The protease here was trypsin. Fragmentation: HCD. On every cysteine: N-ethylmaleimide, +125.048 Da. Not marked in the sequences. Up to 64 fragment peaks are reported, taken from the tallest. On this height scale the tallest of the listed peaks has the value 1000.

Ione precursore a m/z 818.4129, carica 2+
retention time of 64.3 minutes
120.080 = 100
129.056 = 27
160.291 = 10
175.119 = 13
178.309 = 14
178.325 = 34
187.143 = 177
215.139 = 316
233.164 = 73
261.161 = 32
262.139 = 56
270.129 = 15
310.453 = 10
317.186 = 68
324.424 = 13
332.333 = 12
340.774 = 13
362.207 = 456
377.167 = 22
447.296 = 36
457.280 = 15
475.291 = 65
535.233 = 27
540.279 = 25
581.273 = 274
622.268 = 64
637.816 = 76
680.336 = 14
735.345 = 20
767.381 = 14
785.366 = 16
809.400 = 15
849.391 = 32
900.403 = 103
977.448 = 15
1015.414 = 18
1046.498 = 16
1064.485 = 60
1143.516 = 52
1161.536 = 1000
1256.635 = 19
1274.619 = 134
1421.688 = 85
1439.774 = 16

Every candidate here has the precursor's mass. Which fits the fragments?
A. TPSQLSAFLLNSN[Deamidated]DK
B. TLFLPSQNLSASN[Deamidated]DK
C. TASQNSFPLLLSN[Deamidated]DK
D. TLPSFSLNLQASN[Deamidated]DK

Best fit: B

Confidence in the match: 99%
Peak annotations: y2 +DK at 262.139, y3 +N[Deamidated] at 377.167, y5 +AS at 535.233, y6 +S at 622.268, y7 +L at 735.345, y8 +N at 849.391, y9 +Q at 977.448, y10 +S at 1064.485, y11 +P at 1161.536, y11(2+) at 581.273, y12 +L at 1274.619, y12(2+) at 637.816, y13 +F at 1421.688, b2 +TL at 215.139, b3 +F at 362.207, b4 +L at 475.291, y11-H2O at 1143.516, b4-H2O at 457.280, a2 at 187.143, a4 at 447.296, int(LF-CO) at 233.164, int(LF) at 261.161, int(PSQNL) at 540.279, Imm-F at 120.080